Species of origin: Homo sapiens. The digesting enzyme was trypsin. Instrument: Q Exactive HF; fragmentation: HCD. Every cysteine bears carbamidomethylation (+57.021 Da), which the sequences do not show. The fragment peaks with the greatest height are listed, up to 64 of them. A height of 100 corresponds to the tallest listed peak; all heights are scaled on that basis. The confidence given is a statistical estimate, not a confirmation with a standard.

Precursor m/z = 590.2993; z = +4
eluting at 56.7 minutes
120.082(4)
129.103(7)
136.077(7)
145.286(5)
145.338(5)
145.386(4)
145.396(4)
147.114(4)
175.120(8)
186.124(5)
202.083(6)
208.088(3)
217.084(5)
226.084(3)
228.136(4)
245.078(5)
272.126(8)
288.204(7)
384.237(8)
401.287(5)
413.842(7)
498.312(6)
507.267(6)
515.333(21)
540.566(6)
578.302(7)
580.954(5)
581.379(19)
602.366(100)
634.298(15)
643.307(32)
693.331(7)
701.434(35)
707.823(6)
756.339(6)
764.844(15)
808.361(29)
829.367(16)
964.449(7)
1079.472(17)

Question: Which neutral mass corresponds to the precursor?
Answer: 2357.168 Da, i.e. (m/z − 1.00728) × 4.

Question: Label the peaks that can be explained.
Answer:
175.120: y1 +R
288.204: y2 +L
401.287: y3 +I
515.333: y4 +N
602.366: y5 +S
701.434: y6 +V
228.136: b2 +VQ
384.237: b3 +R
643.307: b11++
707.823: b12++ +E
764.844: b13++ +N
829.367: b14++ +E
498.312: y4-NH3
634.298: b11-H2O++
756.339: b13-NH3++
202.083: internal SN
217.084: internal ES
245.078: internal ED

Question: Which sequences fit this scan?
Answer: VQRPKEESSEDENEVSNILR (confidence 99%)